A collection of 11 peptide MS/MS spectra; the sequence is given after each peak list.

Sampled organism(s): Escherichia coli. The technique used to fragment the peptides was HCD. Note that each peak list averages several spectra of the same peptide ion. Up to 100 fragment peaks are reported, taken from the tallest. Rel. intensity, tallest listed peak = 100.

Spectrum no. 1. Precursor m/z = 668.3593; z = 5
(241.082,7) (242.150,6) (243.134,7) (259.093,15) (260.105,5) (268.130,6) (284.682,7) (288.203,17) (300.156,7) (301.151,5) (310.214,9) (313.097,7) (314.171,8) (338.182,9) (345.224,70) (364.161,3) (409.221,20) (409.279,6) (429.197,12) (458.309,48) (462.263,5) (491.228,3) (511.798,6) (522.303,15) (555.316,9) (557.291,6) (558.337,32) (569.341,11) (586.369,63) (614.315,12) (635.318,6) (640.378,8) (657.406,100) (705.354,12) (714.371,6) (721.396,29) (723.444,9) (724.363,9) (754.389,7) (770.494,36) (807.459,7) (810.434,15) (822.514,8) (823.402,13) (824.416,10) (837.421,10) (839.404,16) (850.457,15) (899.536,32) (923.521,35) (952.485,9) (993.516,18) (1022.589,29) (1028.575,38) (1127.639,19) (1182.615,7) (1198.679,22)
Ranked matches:
- AELDGKPVIVC[+57.0215]STGIGGPSTSIAVEELAQLGIR 99%
Ions assigned: y6 (657.406); y3 (345.224); y5 (586.369); y4 (458.309); y9 (1028.575); y7 (770.494); b9 (923.521); y8 (899.536); b10 (1022.589); y11 (1198.679); y10 (1127.639); y2 (288.203); b8 (810.434); internal EE (259.093); b14-H2O²⁺ (705.354); b4 (429.197); b6 (614.315); y5-NH3 (569.341); y10-H2O²⁺ (555.316); internal PVI (310.214); b3 (314.171); y6-NH3 (640.378); internal EL (243.134); internal EE-H2O (241.082); b11 (1182.615); internal AVE (300.156); internal PSTSIA (557.291); b10²⁺ (511.798); b14²⁺ (714.371); internal PVIV (409.279); internal QL (242.150); internal VC[+57.0215] (260.105); b9²⁺ (462.263); internal DGK (301.151)

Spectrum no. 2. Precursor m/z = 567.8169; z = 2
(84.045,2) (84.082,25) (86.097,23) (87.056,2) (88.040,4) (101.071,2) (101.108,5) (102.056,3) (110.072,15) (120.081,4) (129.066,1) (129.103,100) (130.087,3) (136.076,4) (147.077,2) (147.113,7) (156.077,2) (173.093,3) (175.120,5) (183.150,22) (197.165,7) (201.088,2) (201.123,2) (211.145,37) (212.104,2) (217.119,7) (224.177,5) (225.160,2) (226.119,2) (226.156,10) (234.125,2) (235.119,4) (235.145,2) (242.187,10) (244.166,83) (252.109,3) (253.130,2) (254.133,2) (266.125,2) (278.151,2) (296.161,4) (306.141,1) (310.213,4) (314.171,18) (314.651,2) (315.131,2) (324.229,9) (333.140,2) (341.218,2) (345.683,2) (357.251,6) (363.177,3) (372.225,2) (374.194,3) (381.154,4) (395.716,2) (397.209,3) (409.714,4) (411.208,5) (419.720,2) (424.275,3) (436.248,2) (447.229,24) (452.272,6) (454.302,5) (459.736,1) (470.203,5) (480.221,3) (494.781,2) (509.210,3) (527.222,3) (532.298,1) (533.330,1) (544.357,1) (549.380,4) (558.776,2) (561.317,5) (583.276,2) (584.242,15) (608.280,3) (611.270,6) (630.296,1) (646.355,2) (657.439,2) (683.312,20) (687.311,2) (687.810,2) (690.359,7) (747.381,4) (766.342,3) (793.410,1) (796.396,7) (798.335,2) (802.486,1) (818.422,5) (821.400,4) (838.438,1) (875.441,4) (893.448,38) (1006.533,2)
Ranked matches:
- AENYLQIRK 90%
Ions assigned: y1-H2O (129.103); Imm-K-NH3 (84.082); Imm-L/I (86.097); y1 (147.113); Imm-K (101.108); Imm-Y (136.076); Imm-E (102.056); y1-NH3 (130.087); a2 (173.093); Imm-N (87.056); Imm-Q (101.071); y5 (657.439); b3 (315.131); Imm-E-H2O (84.045); b2 (201.088); y4 (544.357); y8²⁺ (532.298)

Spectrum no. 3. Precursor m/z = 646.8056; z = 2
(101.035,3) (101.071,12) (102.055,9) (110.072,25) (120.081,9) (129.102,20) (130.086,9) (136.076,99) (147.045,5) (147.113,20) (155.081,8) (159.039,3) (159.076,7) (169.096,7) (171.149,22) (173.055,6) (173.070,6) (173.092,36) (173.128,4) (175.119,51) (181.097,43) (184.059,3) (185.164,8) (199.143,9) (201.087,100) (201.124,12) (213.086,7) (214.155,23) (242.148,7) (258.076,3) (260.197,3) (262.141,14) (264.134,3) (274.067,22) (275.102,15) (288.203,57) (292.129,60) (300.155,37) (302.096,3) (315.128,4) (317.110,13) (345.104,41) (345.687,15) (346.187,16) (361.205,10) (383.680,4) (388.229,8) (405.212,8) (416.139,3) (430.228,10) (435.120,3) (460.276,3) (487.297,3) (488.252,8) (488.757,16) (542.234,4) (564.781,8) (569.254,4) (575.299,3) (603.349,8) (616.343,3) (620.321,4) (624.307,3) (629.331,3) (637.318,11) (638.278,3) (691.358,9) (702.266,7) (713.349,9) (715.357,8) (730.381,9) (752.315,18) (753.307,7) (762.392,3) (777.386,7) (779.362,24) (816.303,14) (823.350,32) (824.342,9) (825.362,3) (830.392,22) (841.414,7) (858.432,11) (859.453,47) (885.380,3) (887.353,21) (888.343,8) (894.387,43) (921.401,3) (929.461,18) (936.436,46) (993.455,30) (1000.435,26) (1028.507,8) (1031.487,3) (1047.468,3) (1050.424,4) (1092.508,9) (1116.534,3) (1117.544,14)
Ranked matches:
- AEVVDGM[+15.9949]DVVDK 99%
Ions assigned: b2 (201.087); y8 (894.387); b3 (300.155); a2 (173.092); y9 (993.455); y7 (779.362); y8-CH4SO (830.392); y1 (147.113); y1-H2O (129.102); y9-CH4SO (929.461); y2 (262.141); y3 (361.205); Imm-E (102.055); y10 (1092.508); y1-NH3 (130.086); y7-CH4SO (715.357); b10 (1031.487); y5 (575.299); y4 (460.276); internal DGM[+15.9949]D (435.120)

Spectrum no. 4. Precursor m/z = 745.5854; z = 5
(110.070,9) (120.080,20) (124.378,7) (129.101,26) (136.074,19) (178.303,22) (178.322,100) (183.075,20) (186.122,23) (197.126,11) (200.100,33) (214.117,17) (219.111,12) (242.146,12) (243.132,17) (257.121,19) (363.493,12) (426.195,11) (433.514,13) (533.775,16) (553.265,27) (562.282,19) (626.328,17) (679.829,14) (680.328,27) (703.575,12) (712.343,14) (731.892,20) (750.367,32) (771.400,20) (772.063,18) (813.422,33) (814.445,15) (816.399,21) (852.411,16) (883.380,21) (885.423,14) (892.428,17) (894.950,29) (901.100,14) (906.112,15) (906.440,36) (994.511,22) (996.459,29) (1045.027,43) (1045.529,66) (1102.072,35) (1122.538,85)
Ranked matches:
- AGQPAQQSDLIN[+0.9840]VAQLTAQYYVLKPEAGNAEHAVK 90%
Ions assigned: y11 (1122.538); y19²⁺ 13C (1045.529); y19²⁺ (1045.027); y15²⁺ (813.422); b10 (996.459); y16²⁺ (894.950); b6 (553.265); y1-H2O (129.101); y18²⁺ (994.511); b9 (883.380); y14²⁺ (731.892); b3 (257.121); Imm-Y (136.074); internal YYV (426.195); Imm-H (110.070)

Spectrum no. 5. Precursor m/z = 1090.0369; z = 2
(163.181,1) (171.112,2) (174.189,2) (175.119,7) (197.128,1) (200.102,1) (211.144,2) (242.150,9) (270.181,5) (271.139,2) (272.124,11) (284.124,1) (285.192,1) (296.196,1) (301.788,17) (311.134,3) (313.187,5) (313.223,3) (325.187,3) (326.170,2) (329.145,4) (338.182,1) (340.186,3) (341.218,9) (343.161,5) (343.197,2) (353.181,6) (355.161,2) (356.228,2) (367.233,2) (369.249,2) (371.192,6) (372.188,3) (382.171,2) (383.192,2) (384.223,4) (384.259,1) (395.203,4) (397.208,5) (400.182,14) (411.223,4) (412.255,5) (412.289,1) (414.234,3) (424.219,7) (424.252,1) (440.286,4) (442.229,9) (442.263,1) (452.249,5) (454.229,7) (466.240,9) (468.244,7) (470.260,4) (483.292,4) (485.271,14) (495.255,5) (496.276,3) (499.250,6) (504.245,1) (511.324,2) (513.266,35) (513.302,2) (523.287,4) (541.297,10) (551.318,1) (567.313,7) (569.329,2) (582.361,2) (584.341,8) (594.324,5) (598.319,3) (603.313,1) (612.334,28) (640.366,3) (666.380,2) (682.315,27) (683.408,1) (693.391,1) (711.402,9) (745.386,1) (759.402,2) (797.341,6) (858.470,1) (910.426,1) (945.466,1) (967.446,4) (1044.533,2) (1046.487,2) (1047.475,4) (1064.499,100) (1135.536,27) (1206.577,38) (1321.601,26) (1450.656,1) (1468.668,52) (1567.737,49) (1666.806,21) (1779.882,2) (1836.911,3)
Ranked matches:
- AAEAGLVVFDAAPGLDSEAGYR 99%
Ions assigned: y10 (1064.499); y14 (1468.668); y15 (1567.737); y12 (1206.577); b6 (513.266); b7 (612.334); y11 (1135.536); y6 (682.315); y13 (1321.601); y16 (1666.806); a6 (485.271); b5 (400.182); b3 (272.124); y4 (466.240); internal AGLV (341.218); internal AGL (242.150); b8 (711.402); a7 (584.341); y1 (175.119); y7 (797.341); internal EAGL (371.192); b4 (343.161); internal GLV (270.181); b6-H2O (495.255); b7-H2O (594.324); y9 (967.446); y3 (395.203); y10-NH3 (1047.475); internal AEAG (329.145); y18 (1836.911); a5 (372.188); internal DAAP (355.161); internal PGLD (383.192); b5-H2O (382.171); b11 (1044.533); internal GLVV (369.249); y10-H2O (1046.487); y17 (1779.882); internal GL (171.112); b8-H2O (693.391); y8 (910.426); y2 (338.182); y19-H2O²⁺ (945.466); y14-H2O (1450.656); b9 (858.470); a8 (683.408)

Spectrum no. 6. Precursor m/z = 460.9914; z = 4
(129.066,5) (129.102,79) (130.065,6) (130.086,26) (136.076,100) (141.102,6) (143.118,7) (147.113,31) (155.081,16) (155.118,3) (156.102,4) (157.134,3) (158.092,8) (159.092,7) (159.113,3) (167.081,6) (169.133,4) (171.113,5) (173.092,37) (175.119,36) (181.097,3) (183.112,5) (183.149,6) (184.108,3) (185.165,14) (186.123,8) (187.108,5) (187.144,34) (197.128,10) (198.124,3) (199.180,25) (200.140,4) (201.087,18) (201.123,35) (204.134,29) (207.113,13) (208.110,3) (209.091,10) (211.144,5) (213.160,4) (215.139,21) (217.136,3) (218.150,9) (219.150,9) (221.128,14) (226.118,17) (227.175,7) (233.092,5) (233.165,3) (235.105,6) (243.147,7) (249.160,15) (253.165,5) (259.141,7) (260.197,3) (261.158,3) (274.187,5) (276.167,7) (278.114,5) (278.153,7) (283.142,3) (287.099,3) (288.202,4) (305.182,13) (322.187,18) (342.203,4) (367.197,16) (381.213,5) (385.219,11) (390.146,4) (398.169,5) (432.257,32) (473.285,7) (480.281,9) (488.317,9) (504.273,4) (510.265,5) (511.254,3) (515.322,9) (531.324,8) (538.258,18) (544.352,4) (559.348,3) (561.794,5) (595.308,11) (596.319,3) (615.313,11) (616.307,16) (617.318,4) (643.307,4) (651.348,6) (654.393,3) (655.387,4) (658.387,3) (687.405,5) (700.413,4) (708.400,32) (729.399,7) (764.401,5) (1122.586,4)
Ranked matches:
- AEIYNKDGNKLDLYGK 99%
Ions assigned: Imm-Y (136.076); y1-H2O (129.102); a2 (173.092); y1 (147.113); y2 (204.134); y1-NH3 (130.086); b2 (201.087); y3 (367.197); b11-NH3²⁺ (615.313); y5 (595.308); y4 (480.281); y2-H2O (186.123); y13²⁺ (764.401); y2-NH3 (187.108); y10²⁺ (561.794); y10 (1122.586); internal LDL (342.203); internal DGN (287.099); y5 13C (596.319)

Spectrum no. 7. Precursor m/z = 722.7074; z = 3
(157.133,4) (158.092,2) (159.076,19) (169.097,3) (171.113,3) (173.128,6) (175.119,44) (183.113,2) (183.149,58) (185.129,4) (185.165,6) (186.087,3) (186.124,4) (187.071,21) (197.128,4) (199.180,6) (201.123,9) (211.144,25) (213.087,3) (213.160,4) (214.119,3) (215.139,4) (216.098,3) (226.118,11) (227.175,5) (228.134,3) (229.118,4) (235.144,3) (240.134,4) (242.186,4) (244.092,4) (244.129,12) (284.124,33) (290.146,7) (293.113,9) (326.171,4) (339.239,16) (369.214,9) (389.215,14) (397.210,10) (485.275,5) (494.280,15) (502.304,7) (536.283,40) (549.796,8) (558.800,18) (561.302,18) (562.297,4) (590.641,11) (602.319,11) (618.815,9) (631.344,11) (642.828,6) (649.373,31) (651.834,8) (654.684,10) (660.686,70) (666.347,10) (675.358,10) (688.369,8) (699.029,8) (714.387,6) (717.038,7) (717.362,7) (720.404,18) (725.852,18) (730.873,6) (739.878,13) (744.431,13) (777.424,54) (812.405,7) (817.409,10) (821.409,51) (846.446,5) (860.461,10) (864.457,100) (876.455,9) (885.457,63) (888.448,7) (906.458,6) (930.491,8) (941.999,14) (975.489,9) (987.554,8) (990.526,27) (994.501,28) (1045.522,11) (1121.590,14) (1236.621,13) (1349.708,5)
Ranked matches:
- ADPIKYEIDKESGALFVDR 99%
Ions assigned: y8 (864.457); y17³⁺ (660.686); y15²⁺ (885.457); internal PI-CO (183.149); y7 (777.424); y14²⁺ (821.409); y1 (175.119); y4 (536.283); b3 (284.124); y5 (649.373); y17²⁺ (990.526); internal PI (211.144); b2 (187.071); a2 (159.076); y10²⁺ (561.302); y6 (720.404); internal PIK (339.239); y16²⁺ (941.999); y3 (389.215); y10 (1121.590); y13²⁺ (739.878); y11 (1236.621); internal PIKYEI (744.431); internal DK (244.129); b9 (1045.522); internal PIKYE (631.344); y12²⁺ (675.358); b4 (397.210); y12-H2O²⁺ (666.347); b7 (817.409); a4 (369.214); internal ID-CO (201.123); internal YE (293.113); y11²⁺ (618.815); y15-H2O²⁺ (876.455); y9-H2O (975.489); b11²⁺ (651.834); b8 (930.491); b6 (688.369); y18³⁺ (699.029); p-NH3³⁺ 13C (717.362); p-NH3³⁺ (717.038); internal PIKY (502.304); y2 (290.146); y14-H2O²⁺ (812.405); b11-H2O²⁺ (642.828); y13-H2O²⁺ (730.873); y12 (1349.708); y8-H2O (846.446); internal IK (242.186); internal AL-CO (157.133); internal DPI (326.171); internal ID (229.118); internal AL (185.129); internal SGA (216.098); internal DP (213.087); y1-NH3 (158.092)

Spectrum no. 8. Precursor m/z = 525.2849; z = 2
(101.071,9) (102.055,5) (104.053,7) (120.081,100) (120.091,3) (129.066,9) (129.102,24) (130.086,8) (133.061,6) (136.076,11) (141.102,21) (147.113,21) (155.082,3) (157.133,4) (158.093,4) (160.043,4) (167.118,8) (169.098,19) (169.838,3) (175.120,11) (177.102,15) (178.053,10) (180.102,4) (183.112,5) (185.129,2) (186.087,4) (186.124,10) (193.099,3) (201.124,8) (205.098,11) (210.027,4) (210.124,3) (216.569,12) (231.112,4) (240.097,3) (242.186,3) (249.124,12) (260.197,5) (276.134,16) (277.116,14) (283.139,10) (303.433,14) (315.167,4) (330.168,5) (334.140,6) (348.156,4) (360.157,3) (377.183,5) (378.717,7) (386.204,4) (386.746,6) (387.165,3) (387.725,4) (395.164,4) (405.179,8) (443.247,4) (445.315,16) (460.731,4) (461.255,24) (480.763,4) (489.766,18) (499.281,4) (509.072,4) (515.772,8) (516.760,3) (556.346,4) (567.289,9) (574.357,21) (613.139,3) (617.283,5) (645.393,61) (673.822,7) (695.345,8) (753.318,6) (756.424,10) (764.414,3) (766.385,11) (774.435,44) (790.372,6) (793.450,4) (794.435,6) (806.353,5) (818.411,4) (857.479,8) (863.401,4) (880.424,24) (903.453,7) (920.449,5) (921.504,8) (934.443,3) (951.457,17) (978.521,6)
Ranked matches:
- AGFEAEGKIK 99%
Ions assigned: Imm-F (120.081); y6 (645.393); y7 (774.435); y8²⁺ (461.255); y1-H2O (129.102); y1 (147.113); y5 (574.357); y9²⁺ (489.766); y4 (445.315); b3 (276.134); internal GF-CO (177.102); internal FE (277.116); internal FE-CO (249.124); internal GF (205.098); y7-H2O (756.424); internal GK (186.124); a2 (101.071); b2 (129.066); y1-NH3 (130.086); y8 (921.504); b4 (405.179); b9 (903.453); y7-H2O²⁺ (378.717); b8 (790.372); y9 (978.521); internal GFE (334.140); y2 (260.197); Imm-E (102.055); a4 (377.183); internal EGK (315.167); internal AEGK (386.204); y9-H2O²⁺ (480.763); y5-H2O (556.346); internal FEA (348.156); y7²⁺ (387.725); b4-H2O (387.165); y2-H2O (242.186)

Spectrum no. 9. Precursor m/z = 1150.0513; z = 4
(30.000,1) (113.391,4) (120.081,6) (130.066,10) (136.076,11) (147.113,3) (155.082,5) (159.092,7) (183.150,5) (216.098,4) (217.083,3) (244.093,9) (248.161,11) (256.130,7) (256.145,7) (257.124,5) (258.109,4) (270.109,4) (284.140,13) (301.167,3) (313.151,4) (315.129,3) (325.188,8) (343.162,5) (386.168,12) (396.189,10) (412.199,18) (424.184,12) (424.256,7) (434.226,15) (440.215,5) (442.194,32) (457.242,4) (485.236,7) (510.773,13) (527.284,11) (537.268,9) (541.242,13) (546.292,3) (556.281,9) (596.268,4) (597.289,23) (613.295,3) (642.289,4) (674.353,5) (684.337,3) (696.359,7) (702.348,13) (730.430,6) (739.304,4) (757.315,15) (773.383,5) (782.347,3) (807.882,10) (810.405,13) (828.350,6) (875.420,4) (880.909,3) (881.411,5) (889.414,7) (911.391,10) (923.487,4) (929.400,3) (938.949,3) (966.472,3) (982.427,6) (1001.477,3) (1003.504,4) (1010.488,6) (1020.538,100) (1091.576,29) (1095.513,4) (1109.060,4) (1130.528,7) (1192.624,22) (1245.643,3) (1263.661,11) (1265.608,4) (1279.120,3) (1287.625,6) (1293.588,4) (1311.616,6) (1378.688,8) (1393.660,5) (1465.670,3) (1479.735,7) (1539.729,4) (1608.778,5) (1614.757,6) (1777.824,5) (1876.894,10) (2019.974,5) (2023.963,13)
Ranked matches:
- AANEVGAWVIHYSTDYVFPGTGEIPWQETDATAPLNVYGETK 99%
Ions assigned: y9 (1020.538); internal PGTGE (442.194); y10 (1091.576); y5 (597.289); y11 (1192.624); internal PWQ (412.199); y4 (434.226); internal PWQETD (757.315); y7 (810.405); b18 (2023.963); internal PW (284.140); y9²⁺ (510.773); internal PWQE (541.242); b4 (386.168); y12 (1263.661); y2 (248.161); Imm-Y (136.076); b17 (1876.894); b15²⁺ (807.882); internal NE (244.093); internal PLN (325.188); y13 (1378.688); Imm-W (159.092); b16²⁺ (889.414); b5 (485.236); internal PW-CO (256.145); y6 (696.359); y14 (1479.735); internal PGT (256.130); internal PLNV (424.256); Imm-F (120.081); y18²⁺ (1010.488); b15 (1614.757); y24²⁺ (1287.625); y18 (2019.974); y15 (1608.778); internal NEV (343.162); b3 (257.124); b16 (1777.824); internal PG (155.082); b9-NH3 (881.411); internal PWQET (642.289); y8 (923.487); internal GTG (216.098); internal QE (258.109); b7-NH3 (596.268); internal PGTG (313.151); a5 (457.242); y9-NH3 (1003.504); y24-NH3²⁺ (1279.120); b16-NH3²⁺ (880.909); y12-H2O (1245.643); y10²⁺ (546.292); y18-H2O²⁺ (1001.477); y1 (147.113); b17²⁺ (938.949); internal TD (217.083); b7 (613.295); internal ANE (315.129); b8-NH3 (782.347)

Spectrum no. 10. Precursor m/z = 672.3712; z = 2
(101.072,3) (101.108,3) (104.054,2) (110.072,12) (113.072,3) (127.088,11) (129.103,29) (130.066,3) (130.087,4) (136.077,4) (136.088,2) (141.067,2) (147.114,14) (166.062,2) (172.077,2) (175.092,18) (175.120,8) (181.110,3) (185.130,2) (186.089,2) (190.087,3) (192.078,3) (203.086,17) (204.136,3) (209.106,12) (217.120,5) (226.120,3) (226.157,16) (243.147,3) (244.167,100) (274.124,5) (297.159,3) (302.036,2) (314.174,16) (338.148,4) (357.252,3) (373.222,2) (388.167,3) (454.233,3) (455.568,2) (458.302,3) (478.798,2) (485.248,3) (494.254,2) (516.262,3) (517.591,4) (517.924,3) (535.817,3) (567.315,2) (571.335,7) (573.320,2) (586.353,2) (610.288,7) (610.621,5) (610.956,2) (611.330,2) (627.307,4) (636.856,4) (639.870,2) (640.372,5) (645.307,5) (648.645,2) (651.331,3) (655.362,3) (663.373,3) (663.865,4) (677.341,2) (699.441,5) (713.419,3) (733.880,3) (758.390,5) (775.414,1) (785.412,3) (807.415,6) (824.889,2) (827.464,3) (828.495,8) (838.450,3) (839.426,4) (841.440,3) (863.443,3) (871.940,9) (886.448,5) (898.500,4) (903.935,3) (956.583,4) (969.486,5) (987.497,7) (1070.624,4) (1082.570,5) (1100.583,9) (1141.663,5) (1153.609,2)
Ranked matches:
- AMANKELQTIPK 99%
Ions assigned: y2 (244.167); y1-H2O (129.103); a2 (175.092); b2 (203.086); y2-H2O (226.157); y1 (147.114); b10 (1100.583); y7 (828.495); b9 (987.497); y10²⁺ (571.335); b6 (645.307); b10-H2O (1082.570); b9-H2O (969.486); b8 (886.448); y10 (1141.663); b7 (758.390); y6 (699.441); b3 (274.124); y1-NH3 (130.087); y9 (1070.624); p-NH3²⁺ (663.865); y11²⁺ (636.856); y8 (956.583); y3 (357.252); b9-H2O²⁺ (485.248); Imm-Q (101.072); b4 (388.167); Imm-K (101.108); p-H2O²⁺ (663.373); y9²⁺ (535.817); y4 (458.302); internal NK (243.147); b5 (516.262); Imm-M (104.054); y8²⁺ (478.798); y5 (586.353); b9²⁺ (494.254); internal AN (186.089)

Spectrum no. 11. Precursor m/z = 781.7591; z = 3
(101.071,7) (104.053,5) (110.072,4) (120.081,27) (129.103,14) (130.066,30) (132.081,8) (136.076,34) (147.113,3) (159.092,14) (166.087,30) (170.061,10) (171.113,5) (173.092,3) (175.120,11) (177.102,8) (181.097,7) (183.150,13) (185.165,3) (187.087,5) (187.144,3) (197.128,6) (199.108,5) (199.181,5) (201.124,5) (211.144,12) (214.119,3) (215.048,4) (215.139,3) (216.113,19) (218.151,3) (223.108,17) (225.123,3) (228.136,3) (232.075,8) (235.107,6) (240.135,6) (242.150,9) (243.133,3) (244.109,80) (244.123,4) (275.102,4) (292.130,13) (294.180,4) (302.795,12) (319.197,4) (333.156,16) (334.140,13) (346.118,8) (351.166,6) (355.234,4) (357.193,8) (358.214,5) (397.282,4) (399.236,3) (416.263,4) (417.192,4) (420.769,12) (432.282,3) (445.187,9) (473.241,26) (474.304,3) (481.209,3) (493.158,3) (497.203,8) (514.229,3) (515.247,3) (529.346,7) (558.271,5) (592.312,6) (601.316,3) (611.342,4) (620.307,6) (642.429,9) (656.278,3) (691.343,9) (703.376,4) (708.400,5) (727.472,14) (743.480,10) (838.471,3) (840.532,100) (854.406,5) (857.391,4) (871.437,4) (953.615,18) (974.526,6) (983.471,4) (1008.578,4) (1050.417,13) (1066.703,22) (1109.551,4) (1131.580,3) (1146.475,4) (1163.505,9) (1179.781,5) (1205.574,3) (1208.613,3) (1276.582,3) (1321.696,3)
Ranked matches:
- AC[+57.0215]N[+0.9840]VLDFDDLILLPTLLLQR 99%
Ions assigned: y7 (840.532); Imm-F (120.081); y9 (1066.703); y8 (953.615); y7²⁺ (420.769); y1 (175.120); y6 (743.480); y5 (642.429); b2 (232.075); y4 (529.346); Imm-Q (101.071); y10 (1179.781); b10-H2O (1146.475); y3 (416.263); internal LLQ (355.234); b6-H2O (656.278); internal DFDD (493.158); y3-NH3 (399.236)